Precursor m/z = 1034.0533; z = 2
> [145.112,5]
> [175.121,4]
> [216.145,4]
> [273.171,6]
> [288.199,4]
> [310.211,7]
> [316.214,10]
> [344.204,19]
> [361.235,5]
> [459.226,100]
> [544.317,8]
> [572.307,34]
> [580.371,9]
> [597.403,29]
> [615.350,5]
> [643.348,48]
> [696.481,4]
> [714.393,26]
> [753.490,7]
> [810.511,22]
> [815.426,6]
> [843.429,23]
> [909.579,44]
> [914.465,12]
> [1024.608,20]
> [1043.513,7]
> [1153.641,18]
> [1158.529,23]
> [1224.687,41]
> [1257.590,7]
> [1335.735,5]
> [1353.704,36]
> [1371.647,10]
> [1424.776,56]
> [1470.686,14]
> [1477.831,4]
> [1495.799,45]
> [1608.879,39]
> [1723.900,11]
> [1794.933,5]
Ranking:
1) [iTRAQ4plex]-AGADLAAEAEDVGGVPVLIR: almost certain, 99%
Mods: an iTRAQ 4-plex tag on the N-terminus; Molecular formula: C87[13C]3H151N24[15N]O30; Calculated mass: 2066.1130 Da; Precursor error: -10.1 ppm; Protein: Alanine--tRNA ligase (alaS, A0A2W1KHL8); Protein positions: 758-777; Protein's organism: Acidithiobacillus ferrooxidans
Identified fragments:
- y1, 175.121
- b1, 216.145
- b2, 273.171
- y2, 288.199
- internal PVL, 310.211
- a3, 316.214
- b3, 344.204
- b4, 459.226
- a5, 544.317
- b5, 572.307
- y5-NH3, 580.371
- y5, 597.403
- a6, 615.350
- b6, 643.348
- y6, 696.481
- b7, 714.393
- y7, 753.490
- y8, 810.511
- a8, 815.426
- b8, 843.429
- y9, 909.579
- b9, 914.465
- y10, 1024.608
- b10, 1043.513
- y11, 1153.641
- b11, 1158.529
- y12, 1224.687
- b12, 1257.590
- y13-H2O, 1335.735
- y13, 1353.704
- b14, 1371.647
- y14, 1424.776
- b15, 1470.686
- y15, 1495.799
- y16, 1608.879
- y17, 1723.900
- y18, 1794.933

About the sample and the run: organism=Acidithiobacillus ferrooxidans ATCC 53993. Protein cleavage by trypsin. Which instrument? TripleTOF 5600.